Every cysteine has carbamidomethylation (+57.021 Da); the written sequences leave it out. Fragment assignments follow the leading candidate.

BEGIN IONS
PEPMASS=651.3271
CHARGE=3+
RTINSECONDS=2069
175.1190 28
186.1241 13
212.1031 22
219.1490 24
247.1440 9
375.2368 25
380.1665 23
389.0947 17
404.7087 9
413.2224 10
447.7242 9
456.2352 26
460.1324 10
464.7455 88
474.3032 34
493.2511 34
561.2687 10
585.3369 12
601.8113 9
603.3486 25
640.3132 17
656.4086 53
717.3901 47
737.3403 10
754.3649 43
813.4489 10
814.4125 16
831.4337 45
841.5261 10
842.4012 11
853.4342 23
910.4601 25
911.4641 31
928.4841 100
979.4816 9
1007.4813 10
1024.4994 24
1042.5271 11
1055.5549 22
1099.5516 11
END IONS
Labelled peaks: 175.12 y1 +R, 375.24 y3 +TV, 474.30 y4 +V, 603.35 y5 +E, 717.39 y6 +N, 831.43 y7 +N, 928.48 y8 +P, 464.75 y8^2, 1042.53 y9 +N, 1099.55 y10 +G, 380.17 b4, 493.25 b5 +I, 640.31 b6 +F, 754.36 b7 +N, 853.43 b8 +V, 910.46 b9 +G, 1024.50 b10 +N, 585.34 y5-18, 814.41 y7-17, 911.46 y8-17, 456.24 y8-17^2, 737.34 b7-17, 1007.48 b10-17, 212.10 internal NP
Best match: ANGHIFNVGNPNNEVTVR, 99%
Modified residues: none | Monoisotopic mass: 1950.9660 Da | Explained intensity: 76% | Bonds covered: 13 of 17 | Residues the ladder does not order: A1-H4, T16-V17

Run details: The digesting enzyme was trypsin. Note that the instrument was Q Exactive HF.